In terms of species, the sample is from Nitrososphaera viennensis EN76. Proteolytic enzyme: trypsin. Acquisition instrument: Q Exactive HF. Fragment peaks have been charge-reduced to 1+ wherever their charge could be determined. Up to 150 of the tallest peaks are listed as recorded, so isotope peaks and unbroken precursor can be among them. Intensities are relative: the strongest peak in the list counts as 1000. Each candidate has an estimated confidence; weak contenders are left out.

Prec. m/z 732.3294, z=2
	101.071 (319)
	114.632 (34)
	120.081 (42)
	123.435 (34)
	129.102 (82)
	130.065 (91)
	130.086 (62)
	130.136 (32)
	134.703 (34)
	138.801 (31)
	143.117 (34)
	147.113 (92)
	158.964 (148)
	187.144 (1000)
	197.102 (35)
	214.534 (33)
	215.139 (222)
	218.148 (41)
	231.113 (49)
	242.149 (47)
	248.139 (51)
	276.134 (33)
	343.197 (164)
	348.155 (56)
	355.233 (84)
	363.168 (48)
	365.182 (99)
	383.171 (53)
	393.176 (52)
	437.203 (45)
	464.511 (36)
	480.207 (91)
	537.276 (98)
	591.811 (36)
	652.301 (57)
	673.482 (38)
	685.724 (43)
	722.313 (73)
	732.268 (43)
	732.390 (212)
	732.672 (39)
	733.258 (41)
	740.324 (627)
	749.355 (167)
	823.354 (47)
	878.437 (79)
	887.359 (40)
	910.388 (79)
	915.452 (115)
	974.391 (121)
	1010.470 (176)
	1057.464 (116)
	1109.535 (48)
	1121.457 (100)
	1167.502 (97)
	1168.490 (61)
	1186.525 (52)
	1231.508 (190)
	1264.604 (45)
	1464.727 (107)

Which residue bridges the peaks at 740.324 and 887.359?
The difference is 147.035, which corresponds to methionine (M) with oxidation, residue mass 147.035.

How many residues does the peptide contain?
Residues: 11.

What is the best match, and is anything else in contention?
TIQFSM[+15.9949]PYDW[+31.9898]K
Conf.: very likely

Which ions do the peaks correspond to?
187.144 a2, 740.324 y5, 101.071 imm(Q), 215.139 b2, 1231.508 y9-H2O, 343.197 b3, 974.391 y7, 1057.464 y8-CH4SO, 1121.457 y8, 365.182 y2, 147.113 y1, 480.207 y3, 129.102 y1-H2O, 910.388 y7-CH4SO, 722.313 y5-H2O, 130.086 y1-NH3, 348.155 y2-NH3, 248.139 internal QF-CO, 363.168 internal QFS, 242.149 internal IQ, 120.081 imm(F), 887.359 y6, 276.134 internal QF

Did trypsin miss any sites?
No missed cleavages.

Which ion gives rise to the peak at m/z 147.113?
Assignment for m/z 147.113: y1, i.e. the last residue (K), charge 1+.

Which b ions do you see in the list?
b2 and b3.

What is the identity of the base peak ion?
The identity of the m/z 187.144 peak is a2: the first 2 residues (TI), charge 1+, minus CO.